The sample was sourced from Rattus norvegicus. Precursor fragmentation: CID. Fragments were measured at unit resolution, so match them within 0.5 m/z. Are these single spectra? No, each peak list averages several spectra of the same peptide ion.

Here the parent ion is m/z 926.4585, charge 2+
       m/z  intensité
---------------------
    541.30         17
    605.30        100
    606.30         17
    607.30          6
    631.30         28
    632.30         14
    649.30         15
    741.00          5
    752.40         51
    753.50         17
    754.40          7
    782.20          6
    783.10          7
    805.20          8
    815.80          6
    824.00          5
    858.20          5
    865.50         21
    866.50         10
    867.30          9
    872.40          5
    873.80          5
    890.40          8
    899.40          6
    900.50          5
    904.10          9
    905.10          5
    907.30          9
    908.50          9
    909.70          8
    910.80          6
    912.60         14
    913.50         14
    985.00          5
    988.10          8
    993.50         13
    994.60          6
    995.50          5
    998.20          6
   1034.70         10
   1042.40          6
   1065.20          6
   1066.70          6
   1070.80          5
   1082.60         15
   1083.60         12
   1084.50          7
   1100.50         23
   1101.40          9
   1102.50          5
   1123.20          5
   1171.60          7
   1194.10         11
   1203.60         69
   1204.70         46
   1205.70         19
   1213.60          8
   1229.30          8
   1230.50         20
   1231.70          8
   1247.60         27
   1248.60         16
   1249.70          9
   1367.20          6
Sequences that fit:
1) EIENYPLQLFPM(ox)WR	0.99
Formula: C87H126N20O23S
Theoretical neutral mass: 1850.9025 Da
Cleavages seen: 6 of 13
Protein: Metalloreductase STEAP4 (Steap4, Q4V8K1)
Protein positions: 188-201
Peak annotations:
y4 605.30
y4 iso1 606.30
b5-H2O 631.30
b5 649.30
y11 2+ 741.00
y5 752.40
y5 iso1 753.50
y6 865.50
y6 iso1 866.50
y7 993.50
y7 iso1 994.60
b9-H2O 1082.60
b9-H2O iso1 1083.60
b9 1100.50
b9 iso1 1101.40
y9 1203.60
y9 iso1 1204.70
b10 1247.60
b10 iso1 1248.60